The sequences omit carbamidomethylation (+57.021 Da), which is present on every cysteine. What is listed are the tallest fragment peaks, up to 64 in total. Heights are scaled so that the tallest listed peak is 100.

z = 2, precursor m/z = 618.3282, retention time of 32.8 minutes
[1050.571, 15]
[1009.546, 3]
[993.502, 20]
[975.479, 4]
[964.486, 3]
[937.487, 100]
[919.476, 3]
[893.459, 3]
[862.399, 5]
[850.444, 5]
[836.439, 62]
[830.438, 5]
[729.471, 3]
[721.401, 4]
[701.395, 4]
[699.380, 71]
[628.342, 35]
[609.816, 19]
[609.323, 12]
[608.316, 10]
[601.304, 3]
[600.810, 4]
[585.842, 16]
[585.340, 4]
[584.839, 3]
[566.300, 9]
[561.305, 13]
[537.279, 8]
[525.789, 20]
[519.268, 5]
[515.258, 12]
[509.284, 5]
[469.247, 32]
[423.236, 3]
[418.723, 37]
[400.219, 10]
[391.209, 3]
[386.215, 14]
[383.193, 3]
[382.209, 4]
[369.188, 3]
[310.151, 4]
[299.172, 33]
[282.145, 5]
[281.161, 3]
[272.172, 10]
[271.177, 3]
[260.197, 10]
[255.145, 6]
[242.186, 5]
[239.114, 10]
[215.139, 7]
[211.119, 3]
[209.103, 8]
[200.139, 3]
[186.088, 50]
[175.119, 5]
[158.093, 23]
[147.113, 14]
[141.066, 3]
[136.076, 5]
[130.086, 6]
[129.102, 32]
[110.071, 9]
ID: NAITHALENPR
Reliability: high, 99%
Alternatives: none
Calculated monoisotopic mass: 1234.6418 Da
Precursor mass error: +0.0 ppm
Matched intensity: 80%
Cleavages seen: 10 of 10
Organism: Sulfurospirillum multivorans
Observed mass: 1234.642 Da
Peak annotations: [(110.07, "imm H"), (158.09, "a2"), (175.12, "y1"), (186.09, "b2"), (209.10, "int HA"), (211.12, "int TH-CO"), (215.14, "int IT"), (239.11, "int TH"), (255.15, "y2-NH3"), (271.18, "a3"), (272.17, "y2"), (281.16, "b3-H2O"), (282.15, "b3-NH3"), (299.17, "b3"), (310.15, "int THA"), (369.19, "y3-NH3"), (382.21, "b4-H2O"), (383.19, "b4-NH3"), (386.22, "y3"), (400.22, "b4"), (418.72, "y7++"), (423.24, "int AITH"), (469.25, "y8++"), (509.28, "a5"), (515.26, "y4"), (519.27, "b5-H2O"), (525.79, "y9++"), (537.28, "b5"), (561.31, "y10++"), (608.32, "b6"), (609.32, "precursor-H2O++"), (609.82, "precursor-NH3++"), (628.34, "y5"), (699.38, "y6"), (721.40, "b7"), (836.44, "y7"), (850.44, "b8"), (919.48, "y8-H2O"), (937.49, "y8"), (964.49, "b9"), (1050.57, "y9")]

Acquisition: Organisms in this study: Sulfurospirillum multivorans and Sulfurospirillum cavolei NBRC 109482. Sample details: material: cells; extract: crude extract, short SDS gel cleanup. The protease here was trypsin. The instrument in this experiment was Orbitrap Fusion; ions were fragmented by HCD.